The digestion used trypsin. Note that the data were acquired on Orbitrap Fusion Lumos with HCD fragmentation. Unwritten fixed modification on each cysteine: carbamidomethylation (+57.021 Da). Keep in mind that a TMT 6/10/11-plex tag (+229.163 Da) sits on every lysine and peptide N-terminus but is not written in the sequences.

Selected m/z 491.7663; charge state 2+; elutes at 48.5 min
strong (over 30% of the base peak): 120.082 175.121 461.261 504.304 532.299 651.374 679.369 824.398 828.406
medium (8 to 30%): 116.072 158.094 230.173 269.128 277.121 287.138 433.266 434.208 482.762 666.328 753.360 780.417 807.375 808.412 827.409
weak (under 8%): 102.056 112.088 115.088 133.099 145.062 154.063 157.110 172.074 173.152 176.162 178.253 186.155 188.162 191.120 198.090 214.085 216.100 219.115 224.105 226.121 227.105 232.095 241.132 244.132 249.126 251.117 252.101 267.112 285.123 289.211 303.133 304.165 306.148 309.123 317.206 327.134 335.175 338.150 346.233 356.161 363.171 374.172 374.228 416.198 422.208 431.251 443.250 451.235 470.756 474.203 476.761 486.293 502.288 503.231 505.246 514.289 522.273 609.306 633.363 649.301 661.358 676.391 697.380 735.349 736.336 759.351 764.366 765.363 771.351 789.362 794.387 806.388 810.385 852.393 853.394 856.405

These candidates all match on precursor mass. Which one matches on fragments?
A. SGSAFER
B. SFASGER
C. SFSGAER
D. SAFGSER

The answer is A. b and y ions matched: 12 for A, 6 for B, 6 for C and 6 for D.

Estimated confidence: 0.99
Annotation: 102.056: E immonium, 112.088: R-NH3 immonium, 120.082: F immonium, 145.062: int. GS, 157.110: y1-H2O, 158.094: y1-NH3, 175.121: y1, 191.120: int. AF-CO, 198.090: int. GSA-H2O, 216.100: int. GSA, 219.115: int. AF, 230.173: whole tag, 249.126: int. FE-CO, 277.121: int. FE, 287.138: y2-NH3, 289.211: a1, 304.165: y2, 306.148: int. SAF, 317.206: b1, 346.233: a2, 363.171: int. GSAF, 374.228: b2, 433.266: a3, 434.208: y3-NH3, 443.250: b3-H2O, 451.235: y3, 461.261: b3, 482.762: precursor-H2O^2, 504.304: a4, 505.246: y4-NH3, 514.289: b4-H2O, 522.273: y4, 532.299: b4, 609.306: y5, 649.301: y6-NH3, 651.374: a5, 661.358: b5-H2O, 666.328: y6, 679.369: b5, 780.417: a6, 808.412: b6